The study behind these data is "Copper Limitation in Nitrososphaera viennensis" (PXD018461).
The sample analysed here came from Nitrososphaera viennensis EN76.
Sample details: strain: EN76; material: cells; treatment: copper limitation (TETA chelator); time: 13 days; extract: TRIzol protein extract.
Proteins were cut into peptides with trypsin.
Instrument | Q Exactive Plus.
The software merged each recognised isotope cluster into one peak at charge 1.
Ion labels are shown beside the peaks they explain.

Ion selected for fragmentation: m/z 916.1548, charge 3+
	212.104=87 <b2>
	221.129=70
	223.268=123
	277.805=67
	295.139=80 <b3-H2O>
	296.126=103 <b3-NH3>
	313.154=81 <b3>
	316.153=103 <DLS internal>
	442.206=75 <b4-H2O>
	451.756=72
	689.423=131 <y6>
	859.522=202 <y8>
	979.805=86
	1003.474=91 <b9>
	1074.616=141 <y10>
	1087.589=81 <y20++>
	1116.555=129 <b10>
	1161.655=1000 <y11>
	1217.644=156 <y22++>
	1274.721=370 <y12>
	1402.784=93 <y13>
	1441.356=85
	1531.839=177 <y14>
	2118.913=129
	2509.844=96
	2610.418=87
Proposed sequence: NPTFIDLSDLVEQISNTGLAETLKK
ID confidence: secure
Alternatives: none in contention
PTMs: none; Elemental formula: C121H200N30O42; Calculated monoisotopic mass: 2745.4436 Da; Mass error: -0.4 ppm; Matched intensity: 79%; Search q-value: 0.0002; Source protein: Uncharacterized protein (NVIE_019900, A0A060HRU0); Organism: Nitrososphaera viennensis; Order not fixed by the main ion series: N1-P2, F4-I5, D6-D9, N16-T17, G18-L19, A20-K25